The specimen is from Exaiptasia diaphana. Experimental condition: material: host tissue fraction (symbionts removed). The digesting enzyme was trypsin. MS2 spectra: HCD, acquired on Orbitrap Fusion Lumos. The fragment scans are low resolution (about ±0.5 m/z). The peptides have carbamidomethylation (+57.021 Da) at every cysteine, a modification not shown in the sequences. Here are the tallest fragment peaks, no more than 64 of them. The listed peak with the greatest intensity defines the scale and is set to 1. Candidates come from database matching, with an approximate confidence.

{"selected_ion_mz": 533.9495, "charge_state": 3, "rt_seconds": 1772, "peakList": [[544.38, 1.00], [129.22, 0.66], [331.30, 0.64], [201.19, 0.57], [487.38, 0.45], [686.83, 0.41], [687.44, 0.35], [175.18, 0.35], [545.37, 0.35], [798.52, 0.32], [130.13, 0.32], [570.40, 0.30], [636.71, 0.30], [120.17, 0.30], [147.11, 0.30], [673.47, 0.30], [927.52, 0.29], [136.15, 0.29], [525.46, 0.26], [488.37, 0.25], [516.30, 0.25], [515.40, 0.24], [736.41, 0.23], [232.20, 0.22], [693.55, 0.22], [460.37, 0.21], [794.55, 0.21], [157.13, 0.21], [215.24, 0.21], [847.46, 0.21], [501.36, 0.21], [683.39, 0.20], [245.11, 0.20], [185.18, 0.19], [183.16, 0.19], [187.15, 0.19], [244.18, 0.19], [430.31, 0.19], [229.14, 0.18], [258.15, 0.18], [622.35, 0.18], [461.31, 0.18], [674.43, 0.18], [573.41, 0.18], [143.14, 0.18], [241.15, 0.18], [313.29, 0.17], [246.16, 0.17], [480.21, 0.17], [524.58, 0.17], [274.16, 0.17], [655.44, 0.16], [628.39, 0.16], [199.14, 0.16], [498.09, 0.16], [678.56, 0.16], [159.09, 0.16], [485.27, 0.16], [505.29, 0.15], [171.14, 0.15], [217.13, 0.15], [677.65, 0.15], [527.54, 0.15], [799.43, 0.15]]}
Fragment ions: 175.18 = y1; 232.20 = y2; 331.30 = y3; 430.31 = y4; 487.38 = y5; 244.18 = y5++; 544.38 = y6; 673.47 = y7; 736.41 = y14++; 313.29 = b3; 570.40 = b5; 683.39 = b6; 798.52 = b7; 927.52 = b8; 183.16 = b2-NH3; 157.13 = y1-H2O or b3++; 655.44 = a6 or y7-H2O; 545.37 = y6 isotope; 799.43 = b7 isotope
Proposed peptide: KALQELDEEGGVVGR
Confidence: very high, 99%
Calculated mass: 1598.8264 Da | Error: +0.2 ppm | Backbone bonds with an ion: 12 of 14 | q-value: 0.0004 | From protein: Alanine--glyoxylate aminotransferase (A0A913XT10) | Location: 298-312